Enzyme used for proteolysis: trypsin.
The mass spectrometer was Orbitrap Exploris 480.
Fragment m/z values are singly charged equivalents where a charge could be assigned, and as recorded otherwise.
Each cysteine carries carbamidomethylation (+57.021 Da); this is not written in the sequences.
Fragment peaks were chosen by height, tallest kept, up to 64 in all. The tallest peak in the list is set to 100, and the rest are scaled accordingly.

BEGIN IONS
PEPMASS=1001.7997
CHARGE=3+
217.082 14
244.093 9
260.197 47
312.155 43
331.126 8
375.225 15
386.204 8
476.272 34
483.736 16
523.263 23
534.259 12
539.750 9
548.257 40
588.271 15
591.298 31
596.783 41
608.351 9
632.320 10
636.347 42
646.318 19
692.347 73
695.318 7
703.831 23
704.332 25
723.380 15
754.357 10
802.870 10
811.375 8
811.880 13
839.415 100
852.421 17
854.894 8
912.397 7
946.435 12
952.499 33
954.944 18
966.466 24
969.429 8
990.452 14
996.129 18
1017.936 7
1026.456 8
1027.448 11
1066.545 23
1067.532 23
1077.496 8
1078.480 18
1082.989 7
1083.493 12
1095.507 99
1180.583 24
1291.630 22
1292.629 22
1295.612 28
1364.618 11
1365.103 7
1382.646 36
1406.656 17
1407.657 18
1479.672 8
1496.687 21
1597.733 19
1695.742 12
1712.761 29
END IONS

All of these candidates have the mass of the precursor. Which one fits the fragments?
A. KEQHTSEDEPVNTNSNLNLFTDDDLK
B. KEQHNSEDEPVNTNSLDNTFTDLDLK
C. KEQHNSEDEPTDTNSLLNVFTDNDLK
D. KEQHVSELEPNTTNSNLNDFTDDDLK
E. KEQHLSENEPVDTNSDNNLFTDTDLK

KEQHLSENEPVDTNSDNNLFTDTDLK, choice E. b and y ions that find a matching peak: 6 for A, 9 for B, 5 for C, 8 for D and 35 for E.

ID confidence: very strong
Peak identities: y2+ 260.20, y3+ 375.23, y4+ 476.27, y5+ 591.30, y6+ 692.35, y7+ 839.42, y8+ 952.50, y9+ 1066.55, y10+ 1180.58, y11+ 1295.61, y12+ 1382.65, y13+ 1496.69, y14+ 1597.73, y15+ 1712.76, y17++ 954.94, b3+ 386.20, b4+ 523.26, b5+ 636.35, b6+ 723.38, b7+ 852.42, b8+ 966.47, b8++ 483.74, b9+ 1095.51, b9++ 548.26, b10++ 596.78, b11+ 1291.63, b11++ 646.32, b12+ 1406.66, b12++ 703.83, b13++ 754.36, b14++ 811.38, b15++ 854.89, b17++ 969.43, b18++ 1026.46, b19++ 1082.99, y13-NH3+ 1479.67, y15-NH3+ 1695.74, y17-NH3++ 946.44, y24-NH3++ 1365.10, b9-H2O+ 1077.50, b9-NH3+ 1078.48, b9-NH3++ 539.75, b10-NH3++ 588.27, b12-NH3++ 695.32, b14-NH3++ 802.87, b18-NH3++ 1017.94, a5+ 608.35, p-NH3+++ 996.13, internal SE 217.08, internal EN 244.09, internal PVD 312.16, internal SEN 331.13, b12++ M+1 704.33, b14++ M+1 811.88, b19++ M+1 1083.49, b11+ M+1 1292.63, b12+ M+1 1407.66